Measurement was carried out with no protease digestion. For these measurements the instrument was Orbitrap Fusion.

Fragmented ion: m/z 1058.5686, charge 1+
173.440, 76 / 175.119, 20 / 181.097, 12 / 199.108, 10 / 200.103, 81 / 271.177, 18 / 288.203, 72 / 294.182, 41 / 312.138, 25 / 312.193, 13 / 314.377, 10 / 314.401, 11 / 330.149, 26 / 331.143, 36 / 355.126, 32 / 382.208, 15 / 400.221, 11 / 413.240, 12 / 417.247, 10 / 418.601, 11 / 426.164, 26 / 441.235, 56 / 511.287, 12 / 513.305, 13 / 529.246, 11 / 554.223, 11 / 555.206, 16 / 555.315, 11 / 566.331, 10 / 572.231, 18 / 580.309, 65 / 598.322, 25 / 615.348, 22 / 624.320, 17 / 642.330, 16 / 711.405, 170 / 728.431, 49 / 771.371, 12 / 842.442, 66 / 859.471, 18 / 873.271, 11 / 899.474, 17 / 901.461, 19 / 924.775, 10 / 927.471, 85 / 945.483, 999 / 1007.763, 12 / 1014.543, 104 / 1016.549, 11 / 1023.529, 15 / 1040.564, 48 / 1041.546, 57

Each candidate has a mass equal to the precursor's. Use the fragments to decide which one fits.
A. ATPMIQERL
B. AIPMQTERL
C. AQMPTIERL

C, which is AQMPTIERL.

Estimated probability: 0.99
Identified fragments: 711.405 is y6-17; 927.471 is b8; 200.103 is b2; 288.203 is y2; 842.442 is y7-17; 1041.546 is p-17; 441.235 is int(PTIE); 728.431 is y6; 1040.564 is p-18; 294.182 is int(PTI-18); 331.143 is b3; 330.149 is int(MPT); 312.138 is int(MPT-18); 859.471 is y7; 624.320 is b6-18; 899.474 is a8; 642.330 is b6; 312.193 is int(PTI); 513.305 is y4-17; 771.371 is b7; 529.246 is b5; 417.247 is y3